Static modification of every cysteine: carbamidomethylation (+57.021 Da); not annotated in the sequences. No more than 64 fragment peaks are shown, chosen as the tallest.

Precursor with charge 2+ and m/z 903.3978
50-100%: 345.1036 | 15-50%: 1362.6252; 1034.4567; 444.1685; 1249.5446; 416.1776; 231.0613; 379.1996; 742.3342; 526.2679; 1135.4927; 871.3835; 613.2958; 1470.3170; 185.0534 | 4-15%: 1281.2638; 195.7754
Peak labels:
231.0613,b2
345.1036,b3
379.1996,y3
416.1776,a4
444.1685,b4
526.2679,y4
613.2958,y5
742.3342,y6
871.3835,y7
1034.4567,y8
1135.4927,y9
1249.5446,y10
1362.6252,y11
Interpretation: DDNVLNTYEESFTMK (near certain)
Modified residues: none
Molecular formula: C77H116N18O30S
Monoisotopic mass: 1804.7825 Da
Mass error: -0.8 ppm
Bonds covered: 11 of 14
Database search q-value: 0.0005
Neutral mass: 1804.781 Da

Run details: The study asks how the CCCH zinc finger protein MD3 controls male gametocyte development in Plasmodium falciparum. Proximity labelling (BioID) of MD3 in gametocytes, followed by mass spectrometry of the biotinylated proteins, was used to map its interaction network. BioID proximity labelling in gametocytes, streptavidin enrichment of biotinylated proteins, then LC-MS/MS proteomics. Conditions of this sample: organism: Plasmodium falciparum. Enzyme used for proteolysis: trypsin. Tandem mass spectra were obtained by HCD.